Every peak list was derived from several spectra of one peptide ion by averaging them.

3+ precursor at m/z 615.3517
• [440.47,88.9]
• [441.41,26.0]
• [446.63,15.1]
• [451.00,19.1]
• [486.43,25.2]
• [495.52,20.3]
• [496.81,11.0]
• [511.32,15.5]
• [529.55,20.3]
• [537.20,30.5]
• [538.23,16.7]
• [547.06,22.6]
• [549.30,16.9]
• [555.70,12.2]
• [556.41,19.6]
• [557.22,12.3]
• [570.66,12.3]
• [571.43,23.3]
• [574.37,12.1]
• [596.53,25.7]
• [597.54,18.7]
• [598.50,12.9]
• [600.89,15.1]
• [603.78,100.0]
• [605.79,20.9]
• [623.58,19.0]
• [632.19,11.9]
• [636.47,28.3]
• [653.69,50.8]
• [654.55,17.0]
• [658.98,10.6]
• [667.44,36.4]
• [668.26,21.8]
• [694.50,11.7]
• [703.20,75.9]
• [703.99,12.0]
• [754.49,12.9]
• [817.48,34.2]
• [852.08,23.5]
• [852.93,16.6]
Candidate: (me2)-IRIK(me2)S(ph)PSATTAAAPPAK(me2)
Reliability: more likely than not
Other contenders: (me2)-IRIK(me2)SPS(ph)ATTAAAPPAK(me2) (less likely); (me2)-IRIK(me2)SPSAT(ph)TAAAPPAK(me2) (less likely)
Species: Arabidopsis thaliana
Ions assigned (first sequence):
y4	440.47
y5	511.32
y8	754.49
y16^2	852.08
b8^2	495.52
b10^2	596.53
b11^2	632.19
b12^2	667.44
b13^2	703.20
b9-H3PO4^2	496.81
b5-H3PO4 or y7-NH3	636.47
y7 or b13-H3PO4^2	653.69
y4 13C	441.41

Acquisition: Species: Arabidopsis thaliana. Dissociation method: CID. Fragment tolerance: 0.5 m/z.